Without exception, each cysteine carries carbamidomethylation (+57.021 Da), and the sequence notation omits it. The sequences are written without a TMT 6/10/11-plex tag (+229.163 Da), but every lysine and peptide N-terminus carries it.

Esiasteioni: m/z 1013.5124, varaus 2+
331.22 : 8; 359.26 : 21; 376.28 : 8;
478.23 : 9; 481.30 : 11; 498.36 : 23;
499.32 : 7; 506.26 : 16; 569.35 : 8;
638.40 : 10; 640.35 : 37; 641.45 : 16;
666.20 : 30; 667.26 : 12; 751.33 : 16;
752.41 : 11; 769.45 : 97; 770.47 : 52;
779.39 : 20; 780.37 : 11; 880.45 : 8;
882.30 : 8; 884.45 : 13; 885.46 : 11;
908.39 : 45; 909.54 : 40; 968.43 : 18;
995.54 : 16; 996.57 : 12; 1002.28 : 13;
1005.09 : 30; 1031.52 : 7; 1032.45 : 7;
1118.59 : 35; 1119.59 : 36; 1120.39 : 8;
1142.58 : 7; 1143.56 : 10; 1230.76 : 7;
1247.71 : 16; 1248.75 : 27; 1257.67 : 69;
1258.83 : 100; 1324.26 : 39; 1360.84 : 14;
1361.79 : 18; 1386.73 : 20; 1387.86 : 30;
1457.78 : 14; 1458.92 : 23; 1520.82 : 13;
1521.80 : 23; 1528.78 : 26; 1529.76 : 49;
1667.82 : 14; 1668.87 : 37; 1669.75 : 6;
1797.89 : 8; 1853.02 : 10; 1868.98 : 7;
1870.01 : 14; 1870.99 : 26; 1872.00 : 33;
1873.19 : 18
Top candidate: EFCLESFDEAAPLLR, probability 0.99
PTMs: only the fixed ones
Theoretical neutral mass: 2025.0080 Da
Precursor error: +1.1 ppm
Intensity explained: 53%
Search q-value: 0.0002
From protein: Ubiquitin-activating enzyme E1 1 (PAPYR_214, A0ABQ8UWM5)
Taxon: Paratrimastix pyriformis
Neutral mass: 2025.010 Da
Residues whose order the peaks leave open: P12-R15
Explained peaks: 331.22 [a1] | 359.26 [b1] | 376.28 [y7-18^2] | 478.23 [a2] | 481.30 [y4-17] | 498.36 [y4] | 499.32 [y4 iso1] | 506.26 [b2] | 569.35 [y5] | 638.40 [a3] | 640.35 [y6] | 641.45 [y6 iso1] | 666.20 [b3] | 667.26 [b3 iso1] | 751.33 [a4] | 769.45 [y7] | 770.47 [y7 iso1] | 779.39 [b4] | 780.37 [b4 iso1] | 880.45 [a5] | 884.45 [y8] | 908.39 [b5] | 995.54 [b6] | 996.57 [b6 iso1] | 1031.52 [y9] | 1118.59 [y10] | 1142.58 [b7] | 1230.76 [y11-17] | 1247.71 [y11] | 1257.67 [b8] | 1360.84 [y12] | 1386.73 [b9] | 1457.78 [b10] | 1520.82 [y13] | 1528.78 [b11] | 1667.82 [y14]

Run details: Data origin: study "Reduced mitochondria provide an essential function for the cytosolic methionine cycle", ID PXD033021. The sample was prepared from Paratrimastix pyriformis. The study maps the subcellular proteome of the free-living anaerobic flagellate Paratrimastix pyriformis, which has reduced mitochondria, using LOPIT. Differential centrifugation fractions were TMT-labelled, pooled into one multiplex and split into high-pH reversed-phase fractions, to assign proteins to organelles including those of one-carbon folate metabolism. Sample conditions: material: cells; tmt channels: differential centrifugation subcellular fractions (LOPIT). Protein cleavage by trypsin. Instrument and fragmentation method: Orbitrap Fusion, CID. The fragment scans are low resolution (about ±0.5 m/z).